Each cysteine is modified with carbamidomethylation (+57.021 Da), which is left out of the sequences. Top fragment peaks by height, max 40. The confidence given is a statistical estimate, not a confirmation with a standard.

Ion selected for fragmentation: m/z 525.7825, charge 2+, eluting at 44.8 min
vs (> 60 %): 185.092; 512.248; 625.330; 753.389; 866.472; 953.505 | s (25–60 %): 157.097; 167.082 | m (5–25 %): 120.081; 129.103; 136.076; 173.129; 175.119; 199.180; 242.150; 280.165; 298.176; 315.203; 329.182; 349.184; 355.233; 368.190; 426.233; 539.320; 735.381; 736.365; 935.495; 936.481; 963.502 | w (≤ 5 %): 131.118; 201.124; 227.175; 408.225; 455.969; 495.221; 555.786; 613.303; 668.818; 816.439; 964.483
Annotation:
- y1, 175.119
- y3, 349.184
- y4, 512.248
- y5, 625.330
- y6, 753.389
- y7, 866.472
- y8, 953.505
- b2, 185.092
- b3, 298.176
- b4, 426.233
- b5, 539.320
- y4-NH3, 495.221
- y6-H2O, 735.381
- y6-NH3, 736.365
- y6-H2O²⁺, 368.190
- y8-H2O, 935.495
- y8-NH3, 936.481
- b2-H2O, 167.082
- b3-H2O, 280.165
- b4-H2O, 408.225
- a2, 157.097
- internal SI-CO, 173.129
- internal SI, 201.124
- internal IQ, 242.150
- internal SIQ, 329.182
- internal IQI, 355.233
- immonium Y, 136.076
Assignment: PSIQIYSSR, 99%
Molecular formula: C46H75N13O15 | Error: -0.1 ppm | Bonds covered: 7 of 8 | Protein: CLIP-associating protein 2 (CLASP2, O75122) | Protein positions: 78-86 | Species: Homo sapiens | Order taken from the database: none

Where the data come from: Species of origin: Homo sapiens. Dissociation method: HCD.